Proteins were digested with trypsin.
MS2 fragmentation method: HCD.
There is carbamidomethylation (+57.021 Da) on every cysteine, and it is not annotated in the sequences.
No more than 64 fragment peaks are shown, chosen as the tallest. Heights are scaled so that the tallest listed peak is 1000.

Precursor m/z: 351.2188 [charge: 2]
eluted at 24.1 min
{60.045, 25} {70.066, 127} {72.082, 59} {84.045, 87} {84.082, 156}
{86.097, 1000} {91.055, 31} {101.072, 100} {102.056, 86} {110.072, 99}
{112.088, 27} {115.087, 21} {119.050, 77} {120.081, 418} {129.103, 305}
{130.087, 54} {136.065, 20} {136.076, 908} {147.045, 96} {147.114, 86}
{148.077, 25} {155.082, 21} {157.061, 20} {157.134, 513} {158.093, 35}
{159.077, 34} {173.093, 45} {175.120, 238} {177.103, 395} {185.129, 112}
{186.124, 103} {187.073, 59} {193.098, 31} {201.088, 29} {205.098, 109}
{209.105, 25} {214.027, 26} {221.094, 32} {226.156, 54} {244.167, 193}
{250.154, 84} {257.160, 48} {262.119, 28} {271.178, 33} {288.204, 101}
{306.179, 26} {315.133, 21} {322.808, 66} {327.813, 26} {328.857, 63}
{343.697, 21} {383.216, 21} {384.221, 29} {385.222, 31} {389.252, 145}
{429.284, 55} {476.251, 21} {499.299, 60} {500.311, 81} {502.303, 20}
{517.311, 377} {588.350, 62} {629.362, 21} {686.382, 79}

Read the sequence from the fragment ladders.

A neutral mass of 700.423 Da follows from the precursor at m/z 351.2188 with charge 2+.

y series, C-terminal residue first, counted from water plus a proton (19.018):
y1 175.120: +156.102 = R
y2 288.204: +113.084 = L/I
y3 389.252: +101.048 = T
y? 517.311: +128.059 = a gap that could be Q, or A + G
y? 588.350: +71.039 = A
The gap from the last y ion to the whole peptide (MH+) is 113.08, which corresponds to L/I

What the steps support is LA[gap 128.059]TLR; they leave the rest open. L stands for leucine or isoleucine, which have the same mass.

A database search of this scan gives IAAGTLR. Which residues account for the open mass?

- AG: calculated 128.059, observed 128.059
Peptide mass: 700.423 Da (calculated).

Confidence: high
Fragment assignments: imm(L/I) = 86.097; a2 = 157.134; y5 = 517.311; y1 = 175.120; y3 = 389.252; b2 = 185.129; y2 = 288.204; y5-H2O 2+ = 250.154; y6 = 588.350; y5-H2O = 499.299; y1-NH3 = 158.093; y2-NH3 = 271.178; imm(R-NH3) = 112.088